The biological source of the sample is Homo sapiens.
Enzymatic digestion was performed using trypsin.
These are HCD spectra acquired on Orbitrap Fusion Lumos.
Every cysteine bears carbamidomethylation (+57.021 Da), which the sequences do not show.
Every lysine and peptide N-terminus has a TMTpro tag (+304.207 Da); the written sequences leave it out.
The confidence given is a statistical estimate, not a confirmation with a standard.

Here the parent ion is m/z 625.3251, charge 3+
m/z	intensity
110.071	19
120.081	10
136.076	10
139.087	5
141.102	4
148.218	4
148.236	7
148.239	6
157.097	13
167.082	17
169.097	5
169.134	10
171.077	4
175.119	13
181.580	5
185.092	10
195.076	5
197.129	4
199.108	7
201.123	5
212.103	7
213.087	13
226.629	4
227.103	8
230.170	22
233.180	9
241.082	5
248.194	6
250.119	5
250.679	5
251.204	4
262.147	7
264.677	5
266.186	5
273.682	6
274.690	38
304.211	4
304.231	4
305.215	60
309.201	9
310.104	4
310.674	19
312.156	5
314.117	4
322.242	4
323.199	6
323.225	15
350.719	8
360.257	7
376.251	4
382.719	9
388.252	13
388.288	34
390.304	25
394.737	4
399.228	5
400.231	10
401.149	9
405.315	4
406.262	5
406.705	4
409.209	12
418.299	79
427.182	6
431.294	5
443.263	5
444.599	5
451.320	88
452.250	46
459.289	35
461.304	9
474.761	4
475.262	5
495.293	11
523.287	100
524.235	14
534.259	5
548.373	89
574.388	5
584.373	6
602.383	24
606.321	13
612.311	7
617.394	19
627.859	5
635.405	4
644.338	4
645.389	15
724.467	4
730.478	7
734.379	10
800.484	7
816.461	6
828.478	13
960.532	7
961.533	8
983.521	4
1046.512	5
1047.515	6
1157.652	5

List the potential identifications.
{"M[Oxidation]APPVDDLS[Phospho]PK": "99%"}

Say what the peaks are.
274.690 = y2++ | 305.215 = tag ion | 309.201 = y3-H3PO4++ | 312.156 = int. PVD | 409.209 = int. PPVD | 427.182 = int. PVDD | 451.320 = y1 | 452.250 = b1 | 459.289 = b2-CH4SO | 495.293 = a2 | 523.287 = b2 | 524.235 = int. PPVDD | 548.373 = y2 | 617.394 = y3-H3PO4 | 730.478 = y4-H3PO4 | 816.461 = b5 | 960.532 = y6-H3PO4 | 961.533 = y6-H3PO4 isotope | 1046.512 = b7 | 1047.515 = b7 isotope

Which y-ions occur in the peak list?
y1 and y2.

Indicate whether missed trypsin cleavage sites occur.
Count: 0.

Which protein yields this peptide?
PHD finger protein 3 (PHF3, Q92576), residues 1125 to 1135.

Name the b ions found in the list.
b1, b2, b5 and b7.